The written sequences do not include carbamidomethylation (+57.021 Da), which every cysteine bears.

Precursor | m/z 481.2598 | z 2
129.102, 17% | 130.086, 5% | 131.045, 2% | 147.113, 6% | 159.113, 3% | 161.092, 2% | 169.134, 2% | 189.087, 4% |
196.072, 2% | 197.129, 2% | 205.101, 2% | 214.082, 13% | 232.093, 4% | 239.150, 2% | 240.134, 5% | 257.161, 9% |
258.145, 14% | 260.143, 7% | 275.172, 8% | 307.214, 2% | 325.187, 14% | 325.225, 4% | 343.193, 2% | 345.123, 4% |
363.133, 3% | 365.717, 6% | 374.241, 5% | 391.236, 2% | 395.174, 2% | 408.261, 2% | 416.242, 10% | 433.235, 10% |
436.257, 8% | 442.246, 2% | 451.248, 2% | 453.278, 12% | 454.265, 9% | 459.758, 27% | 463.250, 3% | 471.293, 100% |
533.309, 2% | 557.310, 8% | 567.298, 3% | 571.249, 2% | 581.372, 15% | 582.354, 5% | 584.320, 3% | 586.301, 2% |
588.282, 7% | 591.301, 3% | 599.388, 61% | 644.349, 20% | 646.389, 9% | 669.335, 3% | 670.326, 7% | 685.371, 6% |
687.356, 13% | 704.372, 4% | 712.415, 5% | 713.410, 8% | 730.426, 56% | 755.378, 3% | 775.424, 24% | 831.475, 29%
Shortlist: {"(carb)-STMKPVQK": 0.90}
Calculated mass: 960.5063 Da
Explained intensity: 66%
Bond coverage: 7 of 7
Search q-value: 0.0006
Protein match: Endoplasmic reticulum chaperone BiP (HSPA5, P11021)
Neutral mass: 960.505 Da
Peak annotations: 471.293 = y4, 599.388 = y5, 730.426 = y6, 831.475 = y7, 129.102 = y1-18, 258.145 = y2-17, 325.187 = PVQ internal, 687.356 = b6, 214.082 = b2-18, 416.242 = y7^2+, 257.161 = y2-18, 454.265 = y4-17, 275.172 = y2, 260.143 = MK internal, 670.326 = b6-17, 588.282 = b5, 147.113 = y1, 365.717 = y6^2+, 130.086 = y1-17, 374.241 = y3, 232.093 = b2, 325.225 = KPV internal, 345.123 = b3-18, 669.335 = b6-18, 363.133 = b3, 571.249 = b5-17, 197.129 = PV internal, 169.134 = PV-28 internal, 131.045 = b1

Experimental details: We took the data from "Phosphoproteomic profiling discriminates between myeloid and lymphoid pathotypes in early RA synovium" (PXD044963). The sample was obtained from Homo sapiens. Sample conditions: material: synovial tissue biopsy; clinical group: rheumatoid arthritis, lymphoid pathotype; treatment: none (treatment-naive); extract: total proteome. The proteins had been digested by trypsin. Instrument for these spectra: Q Exactive.